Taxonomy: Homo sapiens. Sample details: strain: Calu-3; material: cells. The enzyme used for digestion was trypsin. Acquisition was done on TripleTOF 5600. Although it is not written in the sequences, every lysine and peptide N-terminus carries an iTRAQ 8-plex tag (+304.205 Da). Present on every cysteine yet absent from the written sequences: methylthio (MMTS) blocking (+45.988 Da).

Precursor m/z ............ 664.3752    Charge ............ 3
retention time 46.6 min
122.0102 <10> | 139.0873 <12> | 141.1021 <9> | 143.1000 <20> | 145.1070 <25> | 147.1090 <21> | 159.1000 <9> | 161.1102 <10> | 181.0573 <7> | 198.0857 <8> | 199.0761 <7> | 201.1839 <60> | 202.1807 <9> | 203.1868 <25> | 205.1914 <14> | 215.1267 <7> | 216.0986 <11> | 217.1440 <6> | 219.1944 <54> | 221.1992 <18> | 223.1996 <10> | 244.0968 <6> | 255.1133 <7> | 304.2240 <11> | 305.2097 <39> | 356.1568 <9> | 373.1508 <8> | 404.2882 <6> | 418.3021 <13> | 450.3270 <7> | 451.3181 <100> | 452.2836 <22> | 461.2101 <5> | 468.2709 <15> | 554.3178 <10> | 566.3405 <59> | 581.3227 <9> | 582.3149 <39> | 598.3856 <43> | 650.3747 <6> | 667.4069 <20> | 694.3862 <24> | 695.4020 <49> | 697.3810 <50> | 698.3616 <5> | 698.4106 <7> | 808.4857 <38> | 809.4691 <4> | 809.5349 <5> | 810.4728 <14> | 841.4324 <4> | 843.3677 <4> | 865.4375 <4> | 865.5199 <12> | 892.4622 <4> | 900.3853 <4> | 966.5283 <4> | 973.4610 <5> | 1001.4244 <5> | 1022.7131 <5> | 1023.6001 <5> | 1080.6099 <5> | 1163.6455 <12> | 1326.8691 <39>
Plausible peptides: {"YNILGTNTIMDK": "99%"}
Molecular formula: C74[13C]14H147N21[15N]2O26S
Calculated monoisotopic mass: 1990.1019 Da
Matched intensity: 42%
Bond coverage: 10 of 11
Protein: Heterogeneous nuclear ribonucleoprotein U (HNRNPU, Q00839)
Location: 525-536
Neutral mass: 1990.104 Da
Peak labels:
y1 +K	451.32
y2 +D	566.34
y3 +M	697.38
y4 +I	810.47
b1 +Y	468.27
b2 +N	582.31
b3 +I	695.40
b4 +L	808.49
b5 +G	865.52
b7 +TN	1080.61
b8-H2O	1163.65
a2	554.32
a3	667.41
intact tag	305.21